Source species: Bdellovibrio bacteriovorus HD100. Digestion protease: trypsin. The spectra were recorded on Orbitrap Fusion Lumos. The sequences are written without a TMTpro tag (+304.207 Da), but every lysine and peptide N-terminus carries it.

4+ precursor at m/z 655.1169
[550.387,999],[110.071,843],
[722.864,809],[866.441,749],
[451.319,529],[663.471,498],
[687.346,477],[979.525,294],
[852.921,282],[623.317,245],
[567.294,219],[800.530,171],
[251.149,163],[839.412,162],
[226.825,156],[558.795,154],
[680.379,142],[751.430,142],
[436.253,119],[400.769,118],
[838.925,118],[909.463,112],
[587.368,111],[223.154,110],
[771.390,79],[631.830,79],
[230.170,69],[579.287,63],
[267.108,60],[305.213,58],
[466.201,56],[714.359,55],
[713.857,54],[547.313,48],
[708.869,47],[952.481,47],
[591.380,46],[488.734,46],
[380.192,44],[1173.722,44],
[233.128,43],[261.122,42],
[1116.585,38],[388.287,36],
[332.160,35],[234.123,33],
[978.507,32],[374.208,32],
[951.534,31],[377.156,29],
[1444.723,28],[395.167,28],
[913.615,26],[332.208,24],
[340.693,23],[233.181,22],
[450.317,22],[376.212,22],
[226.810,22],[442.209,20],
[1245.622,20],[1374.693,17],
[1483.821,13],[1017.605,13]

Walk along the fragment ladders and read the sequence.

Precursor record: m/z 655.1169 | charge 4+ | neutral mass 2616.438 Da.

The y ladder begins at 19.018 (water plus a proton) and is read from the C-terminus:
y1 451.319: +432.301 = K(+304.21)
y2 550.387: +99.068 = V
y3 663.471: +113.084 = L/I
y4 800.530: +137.059 = H
y5 913.615: +113.085 = L/I
y7 1173.722: +260.107 = a gap that fits L/I + M(+15.99), or P + Y (order open)
Going from the last y ion to the whole peptide (MH+): 1443.72 = an open gap

We read the b series from the N-terminus, starting from a proton (1.007):
b1 436.253: +435.246 = M with the terminal +304.21
b2 567.294: +131.041 = M
b3 680.379: +113.085 = L/I
b? 866.441: +186.062 = a gap that fits W, or A + D, or E + G (order open)
b? 979.525: +113.084 = L/I
b? 1116.585: +137.060 = H
b? 1245.622: +129.037 = E
b? 1444.723: +199.101 = a gap that fits A + Q (order open)

What the steps support is MML<gap 186.062>LHE<gap 199.101><gap 260.107>LHLVK; they leave the rest open. Leu and Ile weigh the same, so both are written L.

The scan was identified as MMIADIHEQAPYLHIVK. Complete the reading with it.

186.062 = AD (calculated 186.064)
199.101 = QA (calculated 199.096)
260.107 = PY (calculated 260.116)
Its calculated mass is 2616.442 Da, and the precursor gives 2616.438.

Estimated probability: 99%
Assignments: immonium H = 110.071; internal-IH-CO = 223.154; internal-PY-CO = 233.128; internal-IH = 251.149; internal-PY = 261.122; internal-HE = 267.108; whole tag = 305.213; internal-APY = 332.160; internal-PYL = 374.208; internal-HEQ-H2O = 377.156; internal-IHE = 380.192; internal-HEQ = 395.167; y4 2+ = 400.769; b1 = 436.253; y1 = 451.319; internal-HEQA = 466.201; y2 = 550.387; b7 2+ = 558.795; b2 = 567.294; y7 2+ = 587.368; b8 2+ = 623.317; y3 = 663.471; b3 = 680.379; b9 2+ = 687.346; b10-H2O 2+ = 713.857; b10-H2O 2+ isotope = 714.359; b10 2+ = 722.864; b11 2+ = 771.390; y4 = 800.530; b12 2+ = 852.921; b5 = 866.441; b13 2+ = 909.463; y5 = 913.615; a6 = 951.534; b6 = 979.525; b7 = 1116.585; y7 = 1173.722; b8 = 1245.622; b10 = 1444.723